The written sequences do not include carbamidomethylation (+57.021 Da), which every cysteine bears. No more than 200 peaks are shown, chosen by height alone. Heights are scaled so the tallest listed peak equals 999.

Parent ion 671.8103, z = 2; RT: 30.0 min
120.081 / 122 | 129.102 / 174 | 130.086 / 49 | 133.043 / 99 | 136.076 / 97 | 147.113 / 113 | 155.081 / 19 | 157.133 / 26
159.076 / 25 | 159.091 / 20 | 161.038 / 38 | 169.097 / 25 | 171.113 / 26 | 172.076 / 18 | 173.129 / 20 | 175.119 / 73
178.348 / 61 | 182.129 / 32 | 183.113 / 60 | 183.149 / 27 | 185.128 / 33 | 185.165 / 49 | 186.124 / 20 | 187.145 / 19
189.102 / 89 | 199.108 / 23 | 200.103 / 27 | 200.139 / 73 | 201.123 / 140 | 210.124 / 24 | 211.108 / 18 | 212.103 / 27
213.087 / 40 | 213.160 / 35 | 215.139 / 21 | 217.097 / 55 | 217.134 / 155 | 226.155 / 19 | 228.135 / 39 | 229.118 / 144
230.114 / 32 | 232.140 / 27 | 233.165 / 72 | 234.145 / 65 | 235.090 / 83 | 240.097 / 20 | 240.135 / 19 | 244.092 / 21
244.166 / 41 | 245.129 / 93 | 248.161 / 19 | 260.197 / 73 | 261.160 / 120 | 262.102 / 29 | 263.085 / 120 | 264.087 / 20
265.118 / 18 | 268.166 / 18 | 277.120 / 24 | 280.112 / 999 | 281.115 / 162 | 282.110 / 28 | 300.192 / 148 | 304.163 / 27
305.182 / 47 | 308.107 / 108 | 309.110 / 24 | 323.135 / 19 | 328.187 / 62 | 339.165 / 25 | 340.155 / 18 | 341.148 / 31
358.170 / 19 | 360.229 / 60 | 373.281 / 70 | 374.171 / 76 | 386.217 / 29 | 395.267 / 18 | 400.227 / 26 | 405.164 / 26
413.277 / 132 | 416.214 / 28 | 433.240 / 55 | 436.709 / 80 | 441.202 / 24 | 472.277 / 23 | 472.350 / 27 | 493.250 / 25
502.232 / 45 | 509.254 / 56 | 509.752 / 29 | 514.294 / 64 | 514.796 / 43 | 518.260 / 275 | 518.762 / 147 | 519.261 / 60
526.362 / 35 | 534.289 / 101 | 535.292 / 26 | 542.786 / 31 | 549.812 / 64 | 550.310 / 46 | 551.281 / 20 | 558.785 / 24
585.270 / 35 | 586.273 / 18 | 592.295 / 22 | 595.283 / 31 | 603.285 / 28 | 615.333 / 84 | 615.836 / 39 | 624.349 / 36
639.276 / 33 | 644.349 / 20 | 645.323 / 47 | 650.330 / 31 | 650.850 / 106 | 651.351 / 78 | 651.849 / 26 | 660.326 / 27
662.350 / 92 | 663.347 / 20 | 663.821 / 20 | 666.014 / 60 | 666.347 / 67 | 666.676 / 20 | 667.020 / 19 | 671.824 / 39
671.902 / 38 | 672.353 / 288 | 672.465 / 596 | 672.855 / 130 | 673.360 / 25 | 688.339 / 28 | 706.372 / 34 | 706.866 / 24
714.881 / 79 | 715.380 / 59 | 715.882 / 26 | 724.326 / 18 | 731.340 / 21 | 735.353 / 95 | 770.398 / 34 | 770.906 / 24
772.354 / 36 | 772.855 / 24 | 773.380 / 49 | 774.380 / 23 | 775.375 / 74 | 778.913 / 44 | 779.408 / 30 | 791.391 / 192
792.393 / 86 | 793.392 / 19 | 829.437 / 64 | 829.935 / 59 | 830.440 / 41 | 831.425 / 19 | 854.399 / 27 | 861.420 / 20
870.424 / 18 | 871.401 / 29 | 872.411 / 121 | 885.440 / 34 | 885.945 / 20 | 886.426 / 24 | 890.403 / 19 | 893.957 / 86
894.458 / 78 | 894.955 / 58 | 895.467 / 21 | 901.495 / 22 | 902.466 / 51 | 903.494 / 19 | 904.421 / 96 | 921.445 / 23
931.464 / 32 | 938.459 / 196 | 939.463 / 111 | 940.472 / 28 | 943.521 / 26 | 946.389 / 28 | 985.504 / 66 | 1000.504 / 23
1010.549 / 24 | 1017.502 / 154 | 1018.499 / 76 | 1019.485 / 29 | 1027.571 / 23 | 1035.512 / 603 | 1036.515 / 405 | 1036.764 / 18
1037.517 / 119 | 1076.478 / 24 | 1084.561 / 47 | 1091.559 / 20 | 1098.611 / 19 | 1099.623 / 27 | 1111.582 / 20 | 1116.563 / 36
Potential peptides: {"CFPFEQTQGTK": "99%"}
Molecular formula: C59H87N15O19S
Monoisotopic mass: 1341.6023 Da
Observed mass: 1341.606 Da
Residues the ladder does not order: C1-F2
Peak identities: a2 280.112; y9 1035.512; y9 iso1 1036.515; y9 2+ 518.260; y8 938.459; y7 791.391; y1-H2O 129.102; a2 iso1 281.115; internal-FP-CO 217.134; y9-H2O 1017.502; y9 2+ iso1 518.762; imm F 120.081; y9 iso2 1037.517; y1 147.113; y8 iso1 939.463; b2 308.107; y5 534.289; a1 133.043; internal-FP 245.129; y6 662.350; y7 iso1 792.393; y9-H2O iso1 1018.499; internal-PFE 374.171; y9 2+ iso2 519.261; y9-H2O 2+ 509.254; y4 433.240; y7-H2O 773.380; y1-NH3 130.086; y6-NH3 645.323; y3 305.182; internal-PFEQ 502.232; internal-QT 230.114; y9-H2O 2+ iso1 509.752; y8 iso2 940.472; y4-NH3 416.214; internal-QT-H2O 212.103; y5 iso1 535.292; internal-GT 159.076; internal-FE 277.120; b2 iso1 309.110; y7-H2O iso1 774.380; internal-PFEQTQ 731.340; y6 iso1 663.347; y2 248.161; y7 iso2 793.392; internal-QTQ 358.170

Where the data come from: Biological source: Arabidopsis thaliana. Sample details: material: whole seedlings; time: 11 days old. The proteins were cleaved with trypsin. The peptide ions were fragmented by HCD; the mass spectrometer was Orbitrap Fusion Lumos.